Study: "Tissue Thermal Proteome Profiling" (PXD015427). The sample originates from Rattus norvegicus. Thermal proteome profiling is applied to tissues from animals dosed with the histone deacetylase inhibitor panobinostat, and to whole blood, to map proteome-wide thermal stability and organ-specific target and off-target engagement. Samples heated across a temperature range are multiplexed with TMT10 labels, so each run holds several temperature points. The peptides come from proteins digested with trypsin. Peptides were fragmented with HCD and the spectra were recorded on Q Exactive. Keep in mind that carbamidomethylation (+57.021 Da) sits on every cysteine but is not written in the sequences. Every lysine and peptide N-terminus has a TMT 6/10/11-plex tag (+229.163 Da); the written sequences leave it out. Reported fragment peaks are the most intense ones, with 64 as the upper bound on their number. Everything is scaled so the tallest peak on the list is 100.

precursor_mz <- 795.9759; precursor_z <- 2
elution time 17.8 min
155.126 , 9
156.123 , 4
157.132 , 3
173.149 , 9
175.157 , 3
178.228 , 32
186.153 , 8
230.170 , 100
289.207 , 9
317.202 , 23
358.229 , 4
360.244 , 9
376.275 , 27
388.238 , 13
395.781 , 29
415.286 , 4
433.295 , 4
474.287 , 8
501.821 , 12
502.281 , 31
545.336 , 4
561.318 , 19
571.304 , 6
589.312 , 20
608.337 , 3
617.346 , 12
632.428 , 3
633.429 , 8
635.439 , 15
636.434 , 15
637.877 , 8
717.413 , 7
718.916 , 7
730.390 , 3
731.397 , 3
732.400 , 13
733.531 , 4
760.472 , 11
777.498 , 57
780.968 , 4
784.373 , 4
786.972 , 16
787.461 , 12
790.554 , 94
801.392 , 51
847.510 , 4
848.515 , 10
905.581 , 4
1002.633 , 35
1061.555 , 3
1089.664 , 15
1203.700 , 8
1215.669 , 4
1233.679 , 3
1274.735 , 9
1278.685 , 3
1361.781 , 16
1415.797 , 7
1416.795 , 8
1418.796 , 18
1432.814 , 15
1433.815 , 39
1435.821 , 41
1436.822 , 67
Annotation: 376.275 is y1 +K | 733.531 is y2 +K | 790.554 is y3 +G | 905.581 is y4 +D | 1002.633 is y5 +P | 501.821 is y5^2+ | 1089.664 is y6 +S | 545.336 is y6^2+ | 1203.700 is y7 +N | 1274.735 is y8 +A | 637.877 is y8^2+ | 317.202 is b1 +S | 388.238 is b2 +A | 502.281 is b3 +N | 589.312 is b4 +S | 801.392 is b6 +PD | 1215.669 is b8 +GK | 608.337 is b8^2+ | 571.304 is b4-H2O | 784.373 is b6-NH3 | 289.207 is a1 | 360.244 is a2 | 474.287 is a3 | 561.318 is a4 | 786.972 is parent-H2O^2+ | 787.461 is parent-NH3^2+ | 415.286 is internal-GK | 230.170 is whole tag
Rank 1: SANSPDGKK (confident, 99%)
Modified residues: only the fixed ones
Chemical formula: C60[13C]12H122N15[15N]3O21
Bonds covered: 8 of 8
Protein's organism: Rattus norvegicus
Observed mass: 1589.937 Da
Residues whose order the peaks leave open: none